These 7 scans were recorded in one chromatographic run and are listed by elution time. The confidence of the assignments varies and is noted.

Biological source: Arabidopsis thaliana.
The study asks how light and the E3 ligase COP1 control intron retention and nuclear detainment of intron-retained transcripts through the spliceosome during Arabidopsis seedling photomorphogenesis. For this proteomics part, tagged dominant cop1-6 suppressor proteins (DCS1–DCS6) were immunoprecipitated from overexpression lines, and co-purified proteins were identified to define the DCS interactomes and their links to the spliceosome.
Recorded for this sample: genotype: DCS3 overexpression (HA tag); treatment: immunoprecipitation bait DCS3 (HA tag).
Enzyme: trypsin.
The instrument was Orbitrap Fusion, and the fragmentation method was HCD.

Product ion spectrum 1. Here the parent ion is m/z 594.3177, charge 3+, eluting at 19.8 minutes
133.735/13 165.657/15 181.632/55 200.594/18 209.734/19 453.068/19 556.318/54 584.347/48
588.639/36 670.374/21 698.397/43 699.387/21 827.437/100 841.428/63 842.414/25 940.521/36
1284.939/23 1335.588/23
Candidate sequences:
1. RALSQNGNIENPRPSK [very likely, 90%]
Bond coverage: 6 of 15
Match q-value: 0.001
Protein's organism: Arabidopsis thaliana
Termini: one end was not made by the enzyme
Marked peaks:
m/z 556.318: b5
m/z 584.347: y5
m/z 588.639: parent-NH3(3+)
m/z 670.374: b6
m/z 698.397: y6
m/z 827.437: y7
m/z 841.428: b8
m/z 940.521: y8

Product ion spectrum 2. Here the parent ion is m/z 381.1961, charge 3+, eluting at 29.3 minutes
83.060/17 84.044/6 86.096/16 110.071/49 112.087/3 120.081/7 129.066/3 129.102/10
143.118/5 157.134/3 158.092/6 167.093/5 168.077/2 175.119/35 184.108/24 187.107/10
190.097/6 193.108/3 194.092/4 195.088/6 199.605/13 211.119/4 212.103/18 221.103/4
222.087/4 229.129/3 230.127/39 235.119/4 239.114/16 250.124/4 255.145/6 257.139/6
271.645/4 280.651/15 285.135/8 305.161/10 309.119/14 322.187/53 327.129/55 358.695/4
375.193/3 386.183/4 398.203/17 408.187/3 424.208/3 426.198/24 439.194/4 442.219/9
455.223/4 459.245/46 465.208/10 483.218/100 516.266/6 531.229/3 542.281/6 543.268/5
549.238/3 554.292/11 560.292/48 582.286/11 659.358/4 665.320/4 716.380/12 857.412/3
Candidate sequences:
1. QT[Dehydrated]DVGVTHFR [likely, 75%]
2. QTD[Dehydrated]VGVTHFR [long shot, 5%]
3. another sequence or form [long shot, 20%]
Marked peaks (best match):
m/z 84.044: Imm-Q-NH3
m/z 110.071: Imm-H
m/z 112.087: Imm-R-NH3
m/z 120.081: Imm-F
m/z 158.092: y1-NH3
m/z 175.119: y1
m/z 184.108: a2
m/z 194.092: b2-H2O
m/z 211.119: int(TH-CO)
m/z 212.103: b2
m/z 221.103: int(TH-H2O)
m/z 230.127: y3(2+)
m/z 239.114: int(TH)
m/z 257.139: int(HF-CO)
m/z 271.645: y4-H2O(2+)
m/z 280.651: y4(2+)
m/z 285.135: int(HF)
m/z 305.161: y2-NH3
m/z 309.119: b3-H2O
m/z 322.187: y2
m/z 327.129: b3
m/z 358.695: y6(2+)
m/z 375.193: parent-H2O(3+)
m/z 386.183: int(THF)
m/z 398.203: a4
m/z 408.187: b4-H2O
m/z 426.198: b4
m/z 442.219: y3-NH3
m/z 455.223: a5
m/z 459.245: y3
m/z 465.208: b5-H2O
m/z 483.218: b5
m/z 542.281: y4-H2O
m/z 543.268: y4-NH3
m/z 554.292: a6
m/z 560.292: y4
m/z 582.286: b6
m/z 659.358: y5
m/z 665.320: b7-H2O
m/z 716.380: y6

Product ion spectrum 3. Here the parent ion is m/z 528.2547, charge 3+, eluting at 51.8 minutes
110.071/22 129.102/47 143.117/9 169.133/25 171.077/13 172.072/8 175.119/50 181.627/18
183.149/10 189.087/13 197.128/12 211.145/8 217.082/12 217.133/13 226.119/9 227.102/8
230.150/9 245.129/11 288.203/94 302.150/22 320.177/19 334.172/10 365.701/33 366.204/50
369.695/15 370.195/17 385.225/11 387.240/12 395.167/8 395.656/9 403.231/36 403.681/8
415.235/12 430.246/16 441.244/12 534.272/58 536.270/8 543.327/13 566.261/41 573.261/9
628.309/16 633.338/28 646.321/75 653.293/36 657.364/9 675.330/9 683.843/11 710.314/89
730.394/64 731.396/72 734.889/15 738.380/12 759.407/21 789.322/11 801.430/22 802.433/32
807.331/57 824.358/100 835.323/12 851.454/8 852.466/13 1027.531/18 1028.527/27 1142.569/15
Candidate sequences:
1. TDKPFGINGSM[Dioxidation]DLR [likely, 80%]
2. another sequence or form [long shot, 20%]
Marked peaks:
m/z 172.072: int(NG)
m/z 175.119: y1
m/z 189.087: a2
m/z 217.082: b2
m/z 217.133: int(PF-CO)
m/z 245.129: int(PF)
m/z 288.203: y2
m/z 302.150: int(PFG)
m/z 403.231: y3
m/z 403.681: y7-H2O(2+)
m/z 415.235: int(PFGI)
m/z 430.246: int(KPFG)
m/z 566.261: y4
m/z 628.309: b6-H2O
m/z 646.321: b6
m/z 653.293: y5
m/z 675.330: y12-NH3(2+)
m/z 683.843: y12(2+)
m/z 710.314: y6
m/z 759.407: b7
m/z 807.331: y7-NH3
m/z 824.358: y7

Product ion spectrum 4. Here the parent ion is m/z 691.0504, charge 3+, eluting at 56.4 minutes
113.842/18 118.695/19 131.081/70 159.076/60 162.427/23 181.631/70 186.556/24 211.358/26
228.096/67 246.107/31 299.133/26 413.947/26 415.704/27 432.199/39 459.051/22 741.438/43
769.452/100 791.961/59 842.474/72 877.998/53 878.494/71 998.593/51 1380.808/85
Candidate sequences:
1. SASAATTTPATLTKPVGVNVGK [very likely, 90%]
Bond coverage: 9 of 21
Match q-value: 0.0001
Termini: one end was not made by the enzyme
Marked peaks:
m/z 131.081: a2
m/z 159.076: b2
m/z 228.096: b3-H2O
m/z 246.107: b3
m/z 299.133: b4-H2O
m/z 741.438: y15(2+)
m/z 769.452: y8
m/z 791.961: y16(2+)
m/z 842.474: y17(2+)
m/z 877.998: y18(2+)
m/z 878.494: y18(2+) isotope
m/z 998.593: y10
m/z 1380.808: y14

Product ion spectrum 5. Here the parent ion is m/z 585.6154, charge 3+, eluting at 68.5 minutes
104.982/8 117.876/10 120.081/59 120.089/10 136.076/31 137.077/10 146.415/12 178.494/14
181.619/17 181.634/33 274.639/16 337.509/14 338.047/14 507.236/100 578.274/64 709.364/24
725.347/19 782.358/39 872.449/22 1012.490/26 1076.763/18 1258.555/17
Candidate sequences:
1. VIHEVMYTGFAGSMGR [very likely, 90%]
Bond coverage: 6 of 15
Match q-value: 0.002
Protein's organism: Arabidopsis thaliana
Marked peaks:
m/z 120.081: Imm-F
m/z 136.076: Imm-Y
m/z 507.236: y5
m/z 578.274: y6
m/z 709.364: b6
m/z 725.347: y7
m/z 782.358: y8
m/z 872.449: b7
m/z 1012.490: b9-H2O
m/z 1258.555: y12-H2O

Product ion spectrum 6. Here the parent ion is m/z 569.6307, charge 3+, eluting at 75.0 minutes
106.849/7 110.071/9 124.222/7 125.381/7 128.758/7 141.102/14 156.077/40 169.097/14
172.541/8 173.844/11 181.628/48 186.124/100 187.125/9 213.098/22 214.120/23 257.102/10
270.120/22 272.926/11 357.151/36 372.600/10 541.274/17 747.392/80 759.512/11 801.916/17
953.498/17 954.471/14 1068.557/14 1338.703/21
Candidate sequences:
1. NVGLDRPSDLVALSGGH [very likely, 90%]
Bond coverage: 7 of 16
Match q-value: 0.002
Termini: one end was not made by the enzyme
Marked peaks:
m/z 110.071: Imm-H
m/z 156.077: y1
m/z 186.124: a2
m/z 187.125: a2 isotope
m/z 213.098: y2
m/z 214.120: b2
m/z 270.120: y3
m/z 357.151: y4
m/z 541.274: y6
m/z 747.392: y15(2+)
m/z 954.471: b9

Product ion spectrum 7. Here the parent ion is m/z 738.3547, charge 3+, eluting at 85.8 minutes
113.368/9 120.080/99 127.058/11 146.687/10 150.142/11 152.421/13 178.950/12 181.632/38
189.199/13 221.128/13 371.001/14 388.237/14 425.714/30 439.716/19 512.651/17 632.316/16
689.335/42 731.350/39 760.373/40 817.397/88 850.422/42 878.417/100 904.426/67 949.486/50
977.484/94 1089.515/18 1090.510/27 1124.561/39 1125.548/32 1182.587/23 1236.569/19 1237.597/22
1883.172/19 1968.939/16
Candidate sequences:
1. TFRPDNFVFGQSGAGNNWAK [very likely, 90%]
Bond coverage: 9 of 19
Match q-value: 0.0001
Termini: one end was not made by the enzyme
Marked peaks:
m/z 120.080: Imm-F
m/z 221.128: a2
m/z 439.716: b7(2+)
m/z 632.316: y5
m/z 689.335: y6
m/z 731.350: b6
m/z 760.373: y7
m/z 817.397: y8
m/z 850.422: a7
m/z 878.417: b7
m/z 904.426: y9
m/z 949.486: a8
m/z 977.484: b8
m/z 1089.515: y11
m/z 1124.561: b9
m/z 1236.569: y12